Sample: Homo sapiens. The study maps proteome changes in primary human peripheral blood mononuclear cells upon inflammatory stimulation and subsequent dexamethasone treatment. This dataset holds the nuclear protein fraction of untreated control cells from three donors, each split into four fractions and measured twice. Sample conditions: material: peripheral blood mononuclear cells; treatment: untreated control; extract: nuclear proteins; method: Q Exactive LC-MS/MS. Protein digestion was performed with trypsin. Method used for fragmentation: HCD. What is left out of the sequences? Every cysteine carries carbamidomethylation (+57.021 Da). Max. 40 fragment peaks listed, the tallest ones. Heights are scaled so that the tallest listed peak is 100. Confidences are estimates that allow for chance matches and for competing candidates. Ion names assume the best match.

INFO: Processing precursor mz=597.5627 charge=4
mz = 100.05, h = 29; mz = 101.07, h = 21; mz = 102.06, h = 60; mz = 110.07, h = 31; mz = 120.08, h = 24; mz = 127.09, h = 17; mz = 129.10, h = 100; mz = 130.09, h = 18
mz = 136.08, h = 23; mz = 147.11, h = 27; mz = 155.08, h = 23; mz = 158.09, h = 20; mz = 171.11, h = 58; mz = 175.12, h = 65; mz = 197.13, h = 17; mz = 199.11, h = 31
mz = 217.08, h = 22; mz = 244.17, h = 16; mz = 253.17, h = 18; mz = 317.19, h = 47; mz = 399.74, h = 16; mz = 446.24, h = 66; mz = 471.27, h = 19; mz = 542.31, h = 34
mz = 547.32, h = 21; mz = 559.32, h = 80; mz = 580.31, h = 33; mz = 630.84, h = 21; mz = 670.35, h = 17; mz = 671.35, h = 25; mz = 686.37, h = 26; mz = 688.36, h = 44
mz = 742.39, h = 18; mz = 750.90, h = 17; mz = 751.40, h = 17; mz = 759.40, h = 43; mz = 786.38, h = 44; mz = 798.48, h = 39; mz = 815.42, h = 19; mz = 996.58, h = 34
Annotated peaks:
mz,ion
559.32,y5
446.24,y4
175.12,y1
102.06,immonium E
317.19,y3
786.38,b7
688.36,y6
759.40,y7
542.31,b5
686.37,b12 2+
671.35,b6
217.08,internal DT
101.07,immonium Q
158.09,y1-NH3
471.27,b4
253.17,b2-NH3
127.09,b2-NH3 2+
670.35,y6-H2O
751.40,b13 2+ isotope
750.90,b13 2+
Rank 1: IRSNAEDTLRSKEQAELEAAR [99%]
Precursor error: +0.7 ppm | Share of listed intensity explained: 54% | Backbone bonds with an ion: 12 of 20 | Species: Homo sapiens | Precursor neutral mass: 2386.222 Da | Order taken from the database: I1-N4, T8-K12